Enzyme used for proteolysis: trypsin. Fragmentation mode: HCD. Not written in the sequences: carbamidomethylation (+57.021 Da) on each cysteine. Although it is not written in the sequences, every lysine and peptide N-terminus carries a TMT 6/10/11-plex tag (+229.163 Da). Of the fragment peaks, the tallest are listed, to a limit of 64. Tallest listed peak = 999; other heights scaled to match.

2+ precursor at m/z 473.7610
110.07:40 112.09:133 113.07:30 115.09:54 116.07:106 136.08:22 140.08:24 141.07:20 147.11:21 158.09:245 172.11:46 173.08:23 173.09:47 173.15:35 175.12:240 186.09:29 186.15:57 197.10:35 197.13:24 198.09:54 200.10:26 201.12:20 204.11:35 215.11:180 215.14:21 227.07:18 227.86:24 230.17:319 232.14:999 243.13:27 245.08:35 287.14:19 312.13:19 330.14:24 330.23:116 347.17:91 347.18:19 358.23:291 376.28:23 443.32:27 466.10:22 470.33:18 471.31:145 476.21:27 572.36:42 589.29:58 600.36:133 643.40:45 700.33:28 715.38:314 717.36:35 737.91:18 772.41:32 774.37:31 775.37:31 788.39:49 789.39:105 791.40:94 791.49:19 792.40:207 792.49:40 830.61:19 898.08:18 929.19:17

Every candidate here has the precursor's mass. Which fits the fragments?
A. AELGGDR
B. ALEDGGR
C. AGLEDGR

Candidate C.

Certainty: strong
Peaks accounted for:
  112.09 imm R-NH3
  158.09 y1-NH3
  175.12 y1
  215.11 y2-NH3
  215.14 int(LE-CO)
  227.07 int(ED-H2O)
  230.17 whole tag
  232.14 y2
  243.13 int(LE)
  245.08 int(ED)
  330.14 y3-NH3
  330.23 a2
  347.17 y3
  358.23 b2
  443.32 a3
  471.31 b3
  476.21 y4
  572.36 a4
  589.29 y5
  600.36 b4
  715.38 b5
  772.41 b6